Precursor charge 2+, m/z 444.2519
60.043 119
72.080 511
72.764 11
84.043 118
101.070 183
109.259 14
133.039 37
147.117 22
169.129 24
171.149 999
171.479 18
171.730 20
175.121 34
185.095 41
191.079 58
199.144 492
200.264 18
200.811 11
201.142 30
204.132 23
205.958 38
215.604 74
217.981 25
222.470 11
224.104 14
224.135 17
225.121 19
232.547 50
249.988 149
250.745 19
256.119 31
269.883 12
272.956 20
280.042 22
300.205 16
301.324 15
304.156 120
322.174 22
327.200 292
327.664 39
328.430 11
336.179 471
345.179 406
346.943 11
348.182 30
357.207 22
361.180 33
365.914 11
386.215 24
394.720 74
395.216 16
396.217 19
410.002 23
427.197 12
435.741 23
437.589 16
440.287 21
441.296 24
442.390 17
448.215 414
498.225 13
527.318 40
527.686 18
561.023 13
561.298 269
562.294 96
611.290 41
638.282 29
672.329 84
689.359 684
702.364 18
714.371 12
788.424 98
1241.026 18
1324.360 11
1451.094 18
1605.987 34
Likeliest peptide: NLVLSGER [0.95]
Modifications: none
Theoretical neutral mass: 886.4872 Da
Share of listed intensity explained: 28%
Cleavages seen: 5 of 7
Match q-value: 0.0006
Source protein: UDP-sulfoquinovose synthase (L484_019496, W9RBN3)
Location: 48-55
Explained peaks: 60.043 [imm. S], 72.080 [imm. V], 175.121 [y1], 215.604 [y4-H2O 2+], 304.156 [y2], 322.174 [y6-NH3 2+], 327.200 [b3], 361.180 [y3], 435.741 [precursor-NH3 2+], 440.287 [b4], 448.215 [y4], 527.318 [b5], 561.298 [y5]

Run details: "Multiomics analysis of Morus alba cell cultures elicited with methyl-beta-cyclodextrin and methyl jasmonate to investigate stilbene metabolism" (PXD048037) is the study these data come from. Sample from Morus alba. The sample: material: suspension culture cells; extract: total protein, phenol extraction, tryptic digest. The protease here was trypsin. The mass spectrometer used was 6550 iFunnel Q-TOF LC/MS, with CID as the fragmentation method.